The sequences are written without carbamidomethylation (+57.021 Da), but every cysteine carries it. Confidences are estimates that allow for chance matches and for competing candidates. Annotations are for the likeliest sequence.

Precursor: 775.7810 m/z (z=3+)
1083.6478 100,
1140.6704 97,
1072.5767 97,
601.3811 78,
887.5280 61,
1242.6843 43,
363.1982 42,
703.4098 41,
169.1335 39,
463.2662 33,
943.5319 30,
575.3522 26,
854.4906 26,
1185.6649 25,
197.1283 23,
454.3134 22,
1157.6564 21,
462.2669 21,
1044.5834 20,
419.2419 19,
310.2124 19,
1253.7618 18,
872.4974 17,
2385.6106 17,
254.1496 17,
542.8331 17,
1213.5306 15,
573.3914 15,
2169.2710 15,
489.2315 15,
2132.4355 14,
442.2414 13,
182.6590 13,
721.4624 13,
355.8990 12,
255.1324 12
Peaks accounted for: 169.1335 [internal PV-CO] | 197.1283 [internal PV] | 254.1496 [internal GPV] | 310.2124 [internal PVL] | 363.1982 [y(3)] | 454.3134 [b(4)] | 462.2669 [y(4)] | 463.2662 [b(9)-H2O++] | 575.3522 [y(5)] | 601.3811 [b(5)] | 703.4098 [y(6)] | 854.4906 [b(8)-H2O] | 872.4974 [b(8)] | 887.5280 [y(8)] | 943.5319 [b(9)] | 1044.5834 [a(10)] | 1072.5767 [b(10)] | 1083.6478 [y(10)] | 1140.6704 [y(11)] | 1185.6649 [b(11)] | 1242.6843 [b(12)] | 1253.7618 [y(12)]
Rank 1: RVVVFPSSAELGPVLAQLVTSR (99%)
Elemental formula: C105H177N29O30 | Calculated monoisotopic mass: 2324.3216 Da | Error: -0.2 ppm | Bonds covered: 12 of 21 | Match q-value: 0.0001 | Observed mass: 2324.321 Da | Order not shown by the fragments: R1-V4, P6-S8, P13-V14, L15-A16, T20-R22

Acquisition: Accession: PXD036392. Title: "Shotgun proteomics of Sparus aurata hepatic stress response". Sample origin: Sparus aurata. The protease here was trypsin. Analysis was carried out on Q Exactive.